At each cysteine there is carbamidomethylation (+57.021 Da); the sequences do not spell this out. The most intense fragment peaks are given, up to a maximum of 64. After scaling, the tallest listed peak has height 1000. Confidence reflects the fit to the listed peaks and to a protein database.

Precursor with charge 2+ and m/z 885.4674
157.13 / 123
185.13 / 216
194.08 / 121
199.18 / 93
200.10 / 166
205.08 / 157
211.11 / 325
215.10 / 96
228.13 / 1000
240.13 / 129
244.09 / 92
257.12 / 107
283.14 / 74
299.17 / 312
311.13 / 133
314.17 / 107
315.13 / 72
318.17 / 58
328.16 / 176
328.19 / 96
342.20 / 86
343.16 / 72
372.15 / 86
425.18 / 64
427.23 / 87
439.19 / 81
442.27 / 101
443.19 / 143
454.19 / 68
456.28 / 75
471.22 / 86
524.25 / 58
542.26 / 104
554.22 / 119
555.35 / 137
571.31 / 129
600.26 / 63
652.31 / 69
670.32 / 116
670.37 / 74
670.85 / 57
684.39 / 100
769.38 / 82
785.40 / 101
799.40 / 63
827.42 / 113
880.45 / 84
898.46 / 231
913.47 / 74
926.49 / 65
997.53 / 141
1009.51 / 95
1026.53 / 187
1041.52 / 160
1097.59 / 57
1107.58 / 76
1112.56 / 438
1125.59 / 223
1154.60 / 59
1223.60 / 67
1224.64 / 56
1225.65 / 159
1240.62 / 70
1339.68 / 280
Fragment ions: y2 = 205.08, y3 = 318.17, b2 = 228.13, b3 = 299.17, b5 = 427.23, b7 = 670.32, b8 = 769.38, b10 = 1026.53, b11 = 1125.59, b13 = 1339.68, y16-NH3 2+ = 827.42, b2-NH3 = 211.11, b7-H2O = 652.31, b11-H2O = 1107.58, a11 = 1097.59, internal AGA = 200.10, internal QAG = 257.12, internal VVD = 314.17, internal AQD = 315.13, internal QAGA = 328.16, internal VDI = 328.19, internal DIL = 342.20, internal QDV = 343.16, internal GAQD = 372.15, internal KVVD = 442.27, internal VEKV = 456.28
Proposed peptide: VQAGAQDVEKVVDILAD (confidence 95%)
Modified residues: none; Formula: C76H128N20O28; Error: -0.3 ppm; Intensity explained: 50%; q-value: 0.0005; Precursor neutral mass: 1768.920 Da

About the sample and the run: The sample was obtained from Caenorhabditis elegans. Sample details: strain: syp-4::ha(ie29); gfp::cosa-1(meIs8); genotype: HA-tagged SYP-4, GFP-tagged COSA-1; material: meiotic nuclei from germline; time: young adult (48 hours after L1); medium: peptone-enriched nematode growth medium with E. coli OP50; treatment: bait: anti-HA antibody (SYP-4::HA); extract: anti-HA immunoprecipitation, in-gel digestion. Proteolysis was carried out with chymotrypsin.